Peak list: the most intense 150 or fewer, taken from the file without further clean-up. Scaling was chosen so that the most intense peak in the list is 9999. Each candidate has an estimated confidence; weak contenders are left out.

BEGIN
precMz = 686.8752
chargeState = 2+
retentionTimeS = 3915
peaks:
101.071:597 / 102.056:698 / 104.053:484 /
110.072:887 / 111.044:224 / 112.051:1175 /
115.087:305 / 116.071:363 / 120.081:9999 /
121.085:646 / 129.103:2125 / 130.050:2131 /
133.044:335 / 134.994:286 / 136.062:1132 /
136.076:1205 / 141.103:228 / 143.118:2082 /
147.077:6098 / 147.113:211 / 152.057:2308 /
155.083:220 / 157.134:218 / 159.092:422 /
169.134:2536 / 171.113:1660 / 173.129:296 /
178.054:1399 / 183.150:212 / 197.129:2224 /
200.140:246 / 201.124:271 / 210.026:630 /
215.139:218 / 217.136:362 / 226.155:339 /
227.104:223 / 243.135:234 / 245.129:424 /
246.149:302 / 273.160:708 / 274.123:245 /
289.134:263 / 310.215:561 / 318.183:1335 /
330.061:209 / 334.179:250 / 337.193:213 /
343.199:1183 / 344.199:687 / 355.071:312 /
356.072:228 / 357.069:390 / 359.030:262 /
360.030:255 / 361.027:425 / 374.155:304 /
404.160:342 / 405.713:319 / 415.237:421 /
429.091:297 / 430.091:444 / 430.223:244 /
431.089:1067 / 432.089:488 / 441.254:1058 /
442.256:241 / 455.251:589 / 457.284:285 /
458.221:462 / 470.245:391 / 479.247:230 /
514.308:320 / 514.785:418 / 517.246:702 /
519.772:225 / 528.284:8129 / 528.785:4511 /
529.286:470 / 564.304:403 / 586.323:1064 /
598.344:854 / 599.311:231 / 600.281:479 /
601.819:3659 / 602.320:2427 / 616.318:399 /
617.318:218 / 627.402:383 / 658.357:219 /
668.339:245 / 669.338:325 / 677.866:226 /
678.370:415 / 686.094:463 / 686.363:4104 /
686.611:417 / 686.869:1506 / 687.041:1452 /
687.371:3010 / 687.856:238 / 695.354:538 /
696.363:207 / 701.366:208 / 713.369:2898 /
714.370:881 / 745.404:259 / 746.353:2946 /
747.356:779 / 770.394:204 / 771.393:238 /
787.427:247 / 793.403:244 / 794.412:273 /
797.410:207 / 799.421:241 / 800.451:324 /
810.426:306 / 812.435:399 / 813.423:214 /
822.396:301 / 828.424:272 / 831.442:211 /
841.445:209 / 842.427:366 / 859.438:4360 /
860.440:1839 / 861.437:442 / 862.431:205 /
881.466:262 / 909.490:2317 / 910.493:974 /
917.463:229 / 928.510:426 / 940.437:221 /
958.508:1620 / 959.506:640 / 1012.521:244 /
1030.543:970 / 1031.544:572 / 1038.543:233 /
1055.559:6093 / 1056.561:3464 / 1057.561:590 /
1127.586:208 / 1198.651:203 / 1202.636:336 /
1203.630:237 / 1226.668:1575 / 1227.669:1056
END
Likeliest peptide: GIFPVLC[Carbamidomethyl]KDPVQ (99%)
Modified residues: carbamidomethylation on C7; Monoisotopic mass: 1371.7221 Da; Source protein: Pyruvate kinase PKM (PKM, P14618); Protein positions: 468-479; Termini: one end was not made by the enzyme; Stretches of unproven order: none
Peak annotations: 101.07 immonium Q; 120.08 immonium F; 121.09 immonium F isotope; 130.05 y1-17; 133.04 immonium C(cam); 143.12 a2; 147.08 y1; 169.13 internal PV-28; 171.11 b2; 197.13 internal PV; 217.14 internal FP-28; 245.13 internal FP; 246.15 y2; 274.12 internal LC[Carbamidomethyl]; 289.13 internal C[Carbamidomethyl]K; 310.22 internal PVL; 318.18 b3; 343.20 y3; 344.20 internal FPV; 404.16 internal C[Carbamidomethyl]KD; 415.24 b4; 430.22 y7^2+; 457.28 internal IFPV; 458.22 y4; 470.25 internal PVLC[Carbamidomethyl]; 514.31 b5; 517.25 internal LC[Carbamidomethyl]KD; 519.77 y9-17^2+; 528.28 y9^2+; 528.79 y9^2+ isotope; 529.29 y9^2+ 2nd isotope; 564.30 b10^2+; 586.32 y5; 598.34 internal PVLC[Carbamidomethyl]K; 601.82 y10^2+; 602.32 y10^2+ isotope; 658.36 y11^2+; 677.87 p-18^2+; 686.87 p^2+; 713.37 internal PVLC[Carbamidomethyl]KD; 714.37 internal PVLC[Carbamidomethyl]KD isotope; 746.35 y6; 747.36 y6 isotope; 787.43 b7; 859.44 y7; 860.44 y7 isotope; 861.44 y7 2nd isotope; 958.51 y8; 959.51 y8 isotope; 1030.54 b9; 1031.54 b9 isotope; 1038.54 y9-17; 1055.56 y9; 1056.56 y9 isotope; 1057.56 y9 2nd isotope; 1202.64 y10; 1203.63 y10 isotope; 1226.67 b11; 1227.67 b11 isotope

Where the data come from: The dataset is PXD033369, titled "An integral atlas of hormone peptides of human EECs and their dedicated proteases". The biological material was derived from Homo sapiens. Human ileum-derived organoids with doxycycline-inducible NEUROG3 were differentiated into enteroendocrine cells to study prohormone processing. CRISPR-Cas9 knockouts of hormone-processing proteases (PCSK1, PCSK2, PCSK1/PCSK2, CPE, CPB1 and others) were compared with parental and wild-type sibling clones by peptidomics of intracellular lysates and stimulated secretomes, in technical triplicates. Conditions of this sample: genotype: PCSK2 knockout. Peptides were produced with trypsin as the protease. MS used: Orbitrap Exploris 480.